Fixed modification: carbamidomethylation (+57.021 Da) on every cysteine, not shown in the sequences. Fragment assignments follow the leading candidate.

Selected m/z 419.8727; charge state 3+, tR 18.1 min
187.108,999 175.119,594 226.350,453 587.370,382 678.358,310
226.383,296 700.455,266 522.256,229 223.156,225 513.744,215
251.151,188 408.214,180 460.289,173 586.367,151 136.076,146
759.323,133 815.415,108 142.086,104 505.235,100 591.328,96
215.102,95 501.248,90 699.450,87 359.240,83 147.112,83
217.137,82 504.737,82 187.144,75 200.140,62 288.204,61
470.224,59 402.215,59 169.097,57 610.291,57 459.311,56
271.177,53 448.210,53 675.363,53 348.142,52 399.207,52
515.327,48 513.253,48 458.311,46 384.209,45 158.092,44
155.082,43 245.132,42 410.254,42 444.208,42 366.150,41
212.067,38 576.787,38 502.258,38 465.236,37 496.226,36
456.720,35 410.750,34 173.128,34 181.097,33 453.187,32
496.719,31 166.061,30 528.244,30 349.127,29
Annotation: y1 +R = 175.119, y2 +I = 288.204, y3 +A = 359.240, y4 +T = 460.289, y5 +M = 591.328, y6 +S = 678.358, y7 +H = 815.415, y7^2+ = 408.214, y8^2+ +N = 465.236, y9^2+ +N = 522.256, b2 +DV = 215.102, y1-17 = 158.092, y2-17 = 271.177, y7-18^2+ = 399.207, y8-17^2+ = 456.720, y9-18^2+ = 513.253, y9-17^2+ = 513.744, a2 = 187.108, internal-NNH = 366.150, internal-NNHS = 453.187
Putative peptide: DVNNHSMTAIR
Assignment confidence: very high
Runners-up: none close
Modified residues: none
Theoretical neutral mass: 1256.5932 Da
Mass error: +2.5 ppm
Explained intensity: 46%
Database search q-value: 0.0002
Species: Homo sapiens
Neutral mass: 1256.596 Da
Order not fixed by the main ion series: D1-V2

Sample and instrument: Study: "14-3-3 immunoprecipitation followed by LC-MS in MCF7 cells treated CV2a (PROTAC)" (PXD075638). Taxon: Homo sapiens. The sample: strain: MCF7; material: cells; extract: pan-14-3-3 immunoprecipitation. The proteins had been digested by trypsin. Run on Orbitrap Exploris 480, fragmented with HCD.